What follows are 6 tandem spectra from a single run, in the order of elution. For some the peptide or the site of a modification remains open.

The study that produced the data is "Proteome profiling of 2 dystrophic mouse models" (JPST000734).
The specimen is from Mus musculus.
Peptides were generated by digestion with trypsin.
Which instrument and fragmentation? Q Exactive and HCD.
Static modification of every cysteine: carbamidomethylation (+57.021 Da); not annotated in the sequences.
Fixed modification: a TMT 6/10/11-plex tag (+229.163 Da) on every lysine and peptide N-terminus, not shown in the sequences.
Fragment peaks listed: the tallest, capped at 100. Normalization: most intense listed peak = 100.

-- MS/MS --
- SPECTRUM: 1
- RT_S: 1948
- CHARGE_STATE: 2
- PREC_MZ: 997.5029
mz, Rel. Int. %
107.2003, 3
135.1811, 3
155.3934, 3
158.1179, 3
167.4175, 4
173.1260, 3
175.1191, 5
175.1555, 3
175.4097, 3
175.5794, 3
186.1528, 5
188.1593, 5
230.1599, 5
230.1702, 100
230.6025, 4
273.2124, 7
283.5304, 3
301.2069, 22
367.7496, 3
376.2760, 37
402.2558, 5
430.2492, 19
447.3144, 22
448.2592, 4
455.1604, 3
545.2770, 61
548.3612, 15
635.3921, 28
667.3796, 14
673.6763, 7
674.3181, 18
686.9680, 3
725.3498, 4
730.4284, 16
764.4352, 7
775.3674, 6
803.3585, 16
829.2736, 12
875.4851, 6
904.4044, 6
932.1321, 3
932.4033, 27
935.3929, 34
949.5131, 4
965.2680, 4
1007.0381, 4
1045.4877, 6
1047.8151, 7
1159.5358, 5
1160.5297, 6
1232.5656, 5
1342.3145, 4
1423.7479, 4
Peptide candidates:
1) AEDEEEINAESTAK	0.75
Annotated peaks:
230.1702  whole tag
273.2124  a1
301.2069  b1
376.2760  y1
402.2558  a2
430.2492  b2
447.3144  y2
545.2770  b3
548.3612  y3
635.3921  y4
674.3181  b4
764.4352  y5
775.3674  a5
803.3585  b5
904.4044  a6
932.4033  b6
949.5131  y7
1045.4877  b7
1159.5358  b8
1160.5297  b8 isotope

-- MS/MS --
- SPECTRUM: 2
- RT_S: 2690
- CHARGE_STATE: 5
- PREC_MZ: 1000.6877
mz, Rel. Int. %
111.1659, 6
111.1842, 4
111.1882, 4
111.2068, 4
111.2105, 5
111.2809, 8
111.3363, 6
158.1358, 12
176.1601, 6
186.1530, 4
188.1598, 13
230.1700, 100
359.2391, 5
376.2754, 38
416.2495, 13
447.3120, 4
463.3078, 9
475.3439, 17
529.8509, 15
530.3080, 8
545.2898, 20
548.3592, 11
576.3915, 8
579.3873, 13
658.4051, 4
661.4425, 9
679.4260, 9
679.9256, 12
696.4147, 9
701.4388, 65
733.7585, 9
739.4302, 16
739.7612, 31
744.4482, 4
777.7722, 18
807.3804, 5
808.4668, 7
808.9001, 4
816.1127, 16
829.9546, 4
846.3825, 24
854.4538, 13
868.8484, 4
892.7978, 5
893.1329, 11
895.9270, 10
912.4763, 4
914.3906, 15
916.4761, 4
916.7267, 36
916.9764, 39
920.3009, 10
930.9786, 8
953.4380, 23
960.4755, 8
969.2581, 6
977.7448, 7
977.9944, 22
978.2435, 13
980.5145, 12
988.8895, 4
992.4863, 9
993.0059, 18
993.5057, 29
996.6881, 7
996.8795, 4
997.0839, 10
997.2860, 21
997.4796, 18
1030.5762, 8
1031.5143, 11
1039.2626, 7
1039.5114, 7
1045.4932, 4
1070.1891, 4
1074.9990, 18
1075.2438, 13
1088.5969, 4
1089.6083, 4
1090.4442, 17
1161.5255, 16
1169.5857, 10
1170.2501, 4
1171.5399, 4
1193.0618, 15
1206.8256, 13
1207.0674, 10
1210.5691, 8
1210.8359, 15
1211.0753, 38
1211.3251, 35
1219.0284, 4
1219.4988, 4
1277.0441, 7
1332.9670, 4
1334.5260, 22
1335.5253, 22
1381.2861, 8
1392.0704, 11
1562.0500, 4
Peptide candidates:
1) WEGEDEDEDVKDNWDDDDDENKEEAEVKPEVK as its M+3 isotope	0.90
2) WEGEDEDEDVKDN(+0.98)WDDDDDENKEEAEVKPEVK as its M+2 isotope	0.05
The 1 Da shift has two readings: isotope or deamidation.
Monoisotopic mass: 4995.3920 Da
Intensity explained: 43%
Annotated peaks (first sequence):
230.1700  whole tag
376.2754  y1
416.2495  b1
475.3439  y2
529.8509  y5(2+)
545.2898  b2
579.3873  y6(2+)
658.4051  y11(3+)
679.4260  y8(2+)
679.9256  y8(2+) isotope
696.4147  y12(3+)
701.4388  y4
739.4302  y13(3+)
739.7612  y13(3+) isotope
777.7722  y14(3+)
808.4668  y10(2+)
816.1127  y15(3+)
846.3825  b5
854.4538  y16(3+)
892.7978  y17(3+)
893.1329  y17(3+) isotope
895.9270  b11(2+)
953.4380  b12(2+)
996.6881  p-NH3(5+)
1090.4442  b7
1219.4988  b8
1334.5260  b9
1335.5253  b9 isotope

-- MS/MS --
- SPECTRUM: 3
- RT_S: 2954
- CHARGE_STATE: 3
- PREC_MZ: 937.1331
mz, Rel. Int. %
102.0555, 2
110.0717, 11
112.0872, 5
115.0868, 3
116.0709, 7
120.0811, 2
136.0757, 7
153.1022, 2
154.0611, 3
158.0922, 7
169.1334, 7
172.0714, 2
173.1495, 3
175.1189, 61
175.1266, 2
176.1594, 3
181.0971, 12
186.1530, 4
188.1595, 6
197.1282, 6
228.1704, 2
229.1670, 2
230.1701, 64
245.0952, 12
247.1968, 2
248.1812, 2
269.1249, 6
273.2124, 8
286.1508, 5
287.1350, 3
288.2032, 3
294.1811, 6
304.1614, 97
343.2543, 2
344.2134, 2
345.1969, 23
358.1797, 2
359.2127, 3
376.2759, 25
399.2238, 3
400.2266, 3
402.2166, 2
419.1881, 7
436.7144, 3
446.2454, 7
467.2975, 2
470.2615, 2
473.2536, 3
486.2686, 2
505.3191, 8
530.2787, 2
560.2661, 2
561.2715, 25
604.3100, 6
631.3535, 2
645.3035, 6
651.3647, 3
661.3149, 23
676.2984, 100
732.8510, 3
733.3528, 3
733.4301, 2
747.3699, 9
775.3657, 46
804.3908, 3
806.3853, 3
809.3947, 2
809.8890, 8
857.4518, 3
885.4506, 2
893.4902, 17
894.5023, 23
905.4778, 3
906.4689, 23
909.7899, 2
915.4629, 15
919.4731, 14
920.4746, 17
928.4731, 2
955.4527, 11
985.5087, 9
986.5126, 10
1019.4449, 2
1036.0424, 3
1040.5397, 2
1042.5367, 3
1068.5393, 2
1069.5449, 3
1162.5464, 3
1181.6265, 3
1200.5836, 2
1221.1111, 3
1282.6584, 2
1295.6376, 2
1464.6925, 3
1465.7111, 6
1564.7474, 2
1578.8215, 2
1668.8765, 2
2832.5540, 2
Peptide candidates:
1) DTDDVPM(+15.99)ILVGNKCDLEDER as its M+1 isotope	0.98
Monoisotopic mass: 2807.3723 Da
Intensity explained: 61%
Annotated peaks:
102.0555  immonium E
112.0872  immonium R-NH3
158.0922  y1-NH3
169.1334  int(VP-CO)
172.0714  int(GN)
175.1189  y1
197.1282  int(VP)
230.1701  whole tag
245.0952  int(PM(+15.99))
286.1508  y2-H2O
287.1350  y2-NH3
304.1614  y2
345.1969  b1
358.1797  int(PM(+15.99)I)
419.1881  y3
446.2454  b2
561.2715  b3
661.3149  y5
676.2984  b4
732.8510  y10(2+)
733.3528  y10(2+) isotope
747.3699  a5
775.3657  b5
915.4629  p-CH4SO(3+)
955.4527  b7-CH4SO
1068.5393  b8-CH4SO
1069.5449  b8-CH4SO isotope
1181.6265  b9-CH4SO
1464.6925  y10

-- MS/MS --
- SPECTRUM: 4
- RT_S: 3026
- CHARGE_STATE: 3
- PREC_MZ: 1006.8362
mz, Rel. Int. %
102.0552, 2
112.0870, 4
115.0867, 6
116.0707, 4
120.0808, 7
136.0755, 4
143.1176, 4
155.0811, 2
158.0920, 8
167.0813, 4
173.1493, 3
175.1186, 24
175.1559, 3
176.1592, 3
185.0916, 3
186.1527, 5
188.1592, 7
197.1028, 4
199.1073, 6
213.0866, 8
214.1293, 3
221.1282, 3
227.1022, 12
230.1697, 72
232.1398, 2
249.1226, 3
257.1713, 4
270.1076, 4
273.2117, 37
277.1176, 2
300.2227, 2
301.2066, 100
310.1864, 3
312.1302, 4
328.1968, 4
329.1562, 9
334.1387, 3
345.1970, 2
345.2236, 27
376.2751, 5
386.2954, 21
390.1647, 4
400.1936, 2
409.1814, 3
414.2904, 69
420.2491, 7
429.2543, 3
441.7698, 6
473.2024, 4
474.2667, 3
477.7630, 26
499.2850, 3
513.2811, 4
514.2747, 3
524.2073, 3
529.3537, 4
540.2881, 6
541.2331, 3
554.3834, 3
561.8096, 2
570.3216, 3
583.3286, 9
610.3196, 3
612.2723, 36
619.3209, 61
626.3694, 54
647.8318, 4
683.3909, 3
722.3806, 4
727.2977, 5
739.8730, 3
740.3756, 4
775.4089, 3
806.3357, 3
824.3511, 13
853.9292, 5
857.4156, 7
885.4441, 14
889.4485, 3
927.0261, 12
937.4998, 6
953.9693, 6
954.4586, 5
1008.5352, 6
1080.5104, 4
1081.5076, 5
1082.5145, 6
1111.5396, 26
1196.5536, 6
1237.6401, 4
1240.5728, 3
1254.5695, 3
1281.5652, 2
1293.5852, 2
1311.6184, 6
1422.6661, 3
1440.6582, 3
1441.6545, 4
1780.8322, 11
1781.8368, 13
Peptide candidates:
1) ALPN(+0.98)GRDAPDGPSVEAEPEYTFEGLR as its M+1 isotope	0.90
Monoisotopic mass: 3016.4617 Da
Intensity explained: 81%
Annotated peaks:
102.0552  immonium E
112.0870  immonium R-NH3
120.0808  immonium F
136.0755  immonium Y
155.0811  int(GP)
158.0920  y1-NH3
167.0813  int(PS-H2O)
175.1186  y1
185.0916  int(PS)
199.1073  int(EP-CO)
213.0866  int(PN(+0.98))
214.1293  int(GR)
221.1282  int(TF-CO)
227.1022  int(EP)
230.1697  whole tag
249.1226  int(TF)
270.1076  int(PN(+0.98)G)
273.2117  a1
277.1176  int(FE)
301.2066  b1
328.1968  y3-NH3
329.1562  int(N(+0.98)GR)
334.1387  int(FEG)
345.2236  y3
386.2954  a2
390.1647  int(PEY)
400.1936  int(GRDA)
414.2904  b2
420.2491  b6(2+)
474.2667  y4
477.7630  b7(2+)
513.2811  b8(2+)
541.2331  int(PN(+0.98)GRD)
561.8096  b9(2+)
610.3196  b10-H2O(2+)
612.2723  int(PN(+0.98)GRDA)
619.3209  b10(2+)
626.3694  b4
647.8318  b11(2+)
683.3909  b5
722.3806  y6
739.8730  b13(2+)
740.3756  b13(2+) isotope
853.9292  b15(2+)
885.4441  y7
889.4485  b16(2+)
937.4998  b7-NH3
953.9693  b17(2+)
1008.5352  b8-NH3
1111.5396  y9
1196.5536  y22(2+)
1237.6401  b10
1240.5728  y10
1311.6184  y11
1440.6582  y12
1441.6545  y12 isotope
1780.8322  y16
1781.8368  y16 isotope

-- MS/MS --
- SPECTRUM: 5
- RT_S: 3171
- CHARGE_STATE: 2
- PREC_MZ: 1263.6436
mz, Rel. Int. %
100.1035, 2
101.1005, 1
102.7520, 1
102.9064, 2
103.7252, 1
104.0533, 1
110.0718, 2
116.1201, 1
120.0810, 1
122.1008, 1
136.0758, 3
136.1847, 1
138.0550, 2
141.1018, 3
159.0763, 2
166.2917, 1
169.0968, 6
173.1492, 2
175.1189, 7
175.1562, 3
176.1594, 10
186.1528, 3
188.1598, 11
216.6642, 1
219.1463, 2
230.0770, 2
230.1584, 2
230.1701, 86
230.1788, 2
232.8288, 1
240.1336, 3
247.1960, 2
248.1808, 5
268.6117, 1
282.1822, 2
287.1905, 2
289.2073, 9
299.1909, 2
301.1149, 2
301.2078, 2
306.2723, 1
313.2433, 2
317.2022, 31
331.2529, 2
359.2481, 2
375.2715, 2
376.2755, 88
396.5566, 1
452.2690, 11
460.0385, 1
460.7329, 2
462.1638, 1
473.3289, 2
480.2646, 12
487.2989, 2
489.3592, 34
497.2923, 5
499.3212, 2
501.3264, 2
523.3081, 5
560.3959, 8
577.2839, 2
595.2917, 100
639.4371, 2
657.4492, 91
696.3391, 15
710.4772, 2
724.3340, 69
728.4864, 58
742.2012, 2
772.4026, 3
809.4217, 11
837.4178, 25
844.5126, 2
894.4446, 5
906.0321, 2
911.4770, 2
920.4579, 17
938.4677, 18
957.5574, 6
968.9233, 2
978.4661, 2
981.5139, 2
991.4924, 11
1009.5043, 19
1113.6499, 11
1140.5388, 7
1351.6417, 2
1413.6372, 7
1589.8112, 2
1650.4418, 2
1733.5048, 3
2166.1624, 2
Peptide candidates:
1) SYDEITAMTGDGVNDAPALK	0.99
Monoisotopic mass: 2525.2725 Da
Intensity explained: 85%
Annotated peaks:
104.0533  immonium M
136.0758  immonium Y
141.1018  int(AP-CO)
159.0763  int(TG)
169.0968  int(AP)
230.0770  int(ND)
230.1701  whole tag
240.1336  int(APA)
282.1822  int(PAL)
289.2073  a1
301.1149  int(NDA)
317.2022  b1
359.2481  y1-NH3
376.2755  y1
452.2690  a2
480.2646  b2
489.3592  y2
560.3959  y3
577.2839  b3-H2O
595.2917  b3
639.4371  y4-H2O
657.4492  y4
696.3391  a4
724.3340  b4
728.4864  y5
809.4217  a5
837.4178  b5
920.4579  b6-H2O
938.4677  b6
957.5574  y7
981.5139  a7
991.4924  b7-H2O
1009.5043  b7
1113.6499  y9
1140.5388  b8
1413.6372  b11

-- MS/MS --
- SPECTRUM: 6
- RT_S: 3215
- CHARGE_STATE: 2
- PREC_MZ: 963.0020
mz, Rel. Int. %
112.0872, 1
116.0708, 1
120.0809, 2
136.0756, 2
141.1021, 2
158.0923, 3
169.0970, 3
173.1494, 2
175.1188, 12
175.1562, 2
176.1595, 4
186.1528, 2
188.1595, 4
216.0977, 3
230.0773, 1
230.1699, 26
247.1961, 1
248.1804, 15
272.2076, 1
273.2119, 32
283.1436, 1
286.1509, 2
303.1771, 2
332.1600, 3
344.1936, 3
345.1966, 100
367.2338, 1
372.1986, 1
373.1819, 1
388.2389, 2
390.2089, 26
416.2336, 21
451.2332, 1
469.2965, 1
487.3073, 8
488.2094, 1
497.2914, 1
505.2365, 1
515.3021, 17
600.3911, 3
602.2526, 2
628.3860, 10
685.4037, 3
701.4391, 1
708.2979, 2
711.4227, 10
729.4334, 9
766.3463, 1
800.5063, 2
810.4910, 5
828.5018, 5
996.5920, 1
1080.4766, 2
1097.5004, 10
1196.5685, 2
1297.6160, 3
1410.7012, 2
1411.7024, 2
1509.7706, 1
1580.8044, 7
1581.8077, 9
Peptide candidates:
1) N(+0.98)AVITVPAYFNDSQR	0.99
Monoisotopic mass: 1923.9893 Da
Intensity explained: 81%
Annotated peaks:
112.0872  immonium R-NH3
120.0809  immonium F
136.0756  immonium Y
141.1021  int(PA-CO)
158.0923  y1-NH3
169.0970  int(PA)
175.1188  y1
216.0977  int(SQ)
230.0773  int(ND)
230.1699  whole tag
286.1509  y2-NH3
303.1771  y2
332.1600  int(PAY)
345.1966  b1
372.1986  y3-H2O
373.1819  y3-NH3
388.2389  a2
390.2089  y3
416.2336  b2
487.3073  a3
488.2094  y4-NH3
497.2914  b3-H2O
505.2365  y4
515.3021  b3
600.3911  a4
602.2526  y5-NH3
628.3860  b4
701.4391  a5
708.2979  int(PAYFND)
711.4227  b5-H2O
729.4334  b5
766.3463  y6
800.5063  a6
810.4910  b6-H2O
828.5018  b6
996.5920  b8
1080.4766  y9-NH3
1097.5004  y9
1196.5685  y10
1297.6160  y11
1410.7012  y12
1411.7024  y12 isotope
1509.7706  y13
1580.8044  y14
1581.8077  y14 isotope